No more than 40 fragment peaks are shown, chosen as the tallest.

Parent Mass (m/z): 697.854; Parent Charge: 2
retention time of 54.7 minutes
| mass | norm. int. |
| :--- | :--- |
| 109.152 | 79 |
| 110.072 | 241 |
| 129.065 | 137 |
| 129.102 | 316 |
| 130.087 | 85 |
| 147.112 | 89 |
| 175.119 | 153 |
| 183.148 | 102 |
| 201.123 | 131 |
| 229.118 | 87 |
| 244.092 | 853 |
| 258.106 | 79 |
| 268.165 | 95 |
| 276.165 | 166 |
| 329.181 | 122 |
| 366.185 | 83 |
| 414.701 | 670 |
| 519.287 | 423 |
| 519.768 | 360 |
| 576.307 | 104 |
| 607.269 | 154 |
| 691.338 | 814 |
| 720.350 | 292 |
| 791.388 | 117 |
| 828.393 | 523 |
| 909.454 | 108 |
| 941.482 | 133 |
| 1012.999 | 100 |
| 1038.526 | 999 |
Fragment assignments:
* 175.119 = y1
* 519.287 = y5
* 691.338 = y7
* 828.393 = y8
* 414.701 = y8++
* 941.482 = y9
* 1038.526 = y10
* 519.768 = y10++
* 576.307 = y11++
* 129.065 = b2
* 244.092 = b3
* 201.123 = int(DL-CO)
* 229.118 = int(DL)
* 110.072 = imm(H)
Peptide candidates:
1. GADLPIHGDGTSVR	confident
Matched intensity: 74% | Cleavages seen: 8 of 13 | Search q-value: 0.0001 | Protein: NAD(P)-binding domain-containing protein (CHLRE_02g083800v5, A0A2K3E0N9) | Residues: 221-234 | Organism: Chlamydomonas reinhardtii | Precursor neutral mass: 1393.693 Da

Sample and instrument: The sample derives from Chlamydomonas reinhardtii. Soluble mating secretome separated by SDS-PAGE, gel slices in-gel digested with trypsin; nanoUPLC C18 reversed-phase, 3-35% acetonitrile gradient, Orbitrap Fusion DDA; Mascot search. The peptides come from proteins digested with trypsin. These spectra were measured on Orbitrap Fusion.